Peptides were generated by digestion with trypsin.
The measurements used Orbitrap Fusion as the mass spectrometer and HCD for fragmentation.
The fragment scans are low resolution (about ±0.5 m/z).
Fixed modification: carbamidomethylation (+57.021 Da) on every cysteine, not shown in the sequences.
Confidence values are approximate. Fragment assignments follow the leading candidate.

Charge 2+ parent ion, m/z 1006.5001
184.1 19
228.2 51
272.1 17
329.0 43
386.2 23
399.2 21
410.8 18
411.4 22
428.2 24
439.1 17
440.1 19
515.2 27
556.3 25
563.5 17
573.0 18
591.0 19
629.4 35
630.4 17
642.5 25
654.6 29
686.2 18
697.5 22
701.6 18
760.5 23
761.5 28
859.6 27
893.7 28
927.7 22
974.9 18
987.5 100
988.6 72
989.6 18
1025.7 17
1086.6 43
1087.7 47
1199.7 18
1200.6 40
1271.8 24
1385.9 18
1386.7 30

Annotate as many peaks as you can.
386.2 y3
515.2 y4
629.4 y6
760.5 y7
859.6 y8
987.5 y10
1086.6 y11
1199.7 y12
1385.9 y14
228.2 b2
428.2 b4
556.3 b6
411.4 b4-NH3
630.4 y6+i
988.6 y10+i

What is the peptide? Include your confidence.
VQEAGAADAIVGAVMGGENPR [99%]